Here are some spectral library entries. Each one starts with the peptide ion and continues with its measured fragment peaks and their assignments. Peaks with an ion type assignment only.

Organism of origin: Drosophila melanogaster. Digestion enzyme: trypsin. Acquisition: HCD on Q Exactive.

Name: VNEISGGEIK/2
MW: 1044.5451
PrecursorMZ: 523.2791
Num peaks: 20
102.055 251 imm. E
129.102 999 y(1)-H2O
130.086 213 y(1)-NH3
147.113 342 y(1)
186.123 176 a(2)
197.092 256 b(2)-NH3
202.082 396 int SGG
214.118 656 b(2)
244.093 405 int GGE
260.196 312 y(2)
300.155 144 int GEI
326.134 163 b(3)-NH3
331.125 435 int SGGE
343.161 375 b(3)
444.209 152 int NEIS
503.282 234 y(5)
590.314 999 y(6)
703.398 464 y(7)
832.441 379 y(8)
946.482 218 y(9)
Confidence: confident

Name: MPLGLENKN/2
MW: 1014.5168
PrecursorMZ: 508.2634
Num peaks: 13
102.055 243 imm. E
104.053 999 imm. M
133.061 212 y(1)
201.105 211 a(2)
229.100 117 b(2)
261.156 162 y(2)
342.184 257 b(3)
375.197 169 y(3)
442.744 259 y(8)++
657.321 200 y(6)-NH3
674.346 388 y(6)
787.430 317 y(7)
884.481 218 y(8)
Confidence: confident

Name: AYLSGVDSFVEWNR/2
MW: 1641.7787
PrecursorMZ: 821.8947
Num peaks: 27
102.055 129 imm. E
120.081 301 imm. F
129.102 333 int GV-CO
136.076 999 imm. Y
157.097 82 int GV
159.092 172 imm. W
173.128 151 int LS-CO
175.119 274 y(1)
201.123 309 int LS
207.113 681 a(2)
229.117 109 int VE
235.107 638 b(2)
240.134 105 int LSG-H2O
258.143 80 int LSG
289.160 105 y(2)
348.193 83 b(3)
475.241 211 y(3)
604.282 191 y(4)
703.351 166 y(5)
850.422 126 y(6)
937.452 327 y(7)
1052.480 406 y(8)
1151.550 111 y(9)
1208.571 270 y(10)
1295.599 410 y(11)
1408.687 78 y(12)
1409.691 79 y(12) 13C
Confidence: confident

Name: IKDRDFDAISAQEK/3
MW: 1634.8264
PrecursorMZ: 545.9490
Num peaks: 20
101.071 222 imm. Q
102.055 111 imm. E
120.081 364 imm. F
129.102 999 y(1)-H2O
130.086 195 y(1)-NH3
147.112 314 y(1)
258.144 175 y(2)-H2O
276.154 142 y(2)
357.213 69 b(3)
386.202 70 y(3)-H2O
387.186 141 y(3)-NH3
475.249 102 y(4)
481.238 160 b(8)++
562.281 662 y(5)
675.365 157 y(6)
697.828 156 y(12)++
746.400 103 y(7)
761.876 280 y(13)++
890.431 186 b(7)
961.469 246 b(8)
Confidence: confident

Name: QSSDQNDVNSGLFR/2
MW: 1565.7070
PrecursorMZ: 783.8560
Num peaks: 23
101.071 999 a(1)
120.081 179 imm. F
175.119 441 y(1)
188.103 237 a(2)
198.087 261 b(2)-H2O
199.072 163 b(2)-NH3
216.098 240 b(2)
286.103 257 b(3)-NH3
322.187 347 y(2)
400.145 314 b(4)-H2O
401.129 186 b(4)-NH3
492.293 267 y(4)
579.325 400 y(5)
676.337 166 y(6)-NH3
693.367 867 y(6)
774.854 587 precursor-H2O++
792.436 577 y(7)
907.460 549 y(8)
1021.506 560 y(9)
1132.540 182 y(10)-NH3
1149.560 221 y(10)
1264.589 163 y(11)
1351.621 312 y(12)
Confidence: probable